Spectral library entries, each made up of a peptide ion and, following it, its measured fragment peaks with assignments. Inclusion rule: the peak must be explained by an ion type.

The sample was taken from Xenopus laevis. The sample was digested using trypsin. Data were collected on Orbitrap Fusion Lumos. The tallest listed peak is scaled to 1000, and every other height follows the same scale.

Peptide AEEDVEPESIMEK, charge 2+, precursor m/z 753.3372
BEGIN PEAKS
102.055 | 144 (Imm-E)
147.113 | 188 (y1)
173.092 | 798 (a2)
201.087 | 1000 (b2)
229.120 | 115 (internal VE)
245.076 | 250 (internal ED)
259.093 | 120 (internal EE)
314.135 | 102 (internal PES)
330.131 | 126 (b3)
344.147 | 128 (internal EDV)
374.121 | 174 (internal EED)
407.196 | 250 (y3)
445.157 | 308 (b4)
833.406 | 594 (y7)
END PEAKS
Confidence in the match: 99%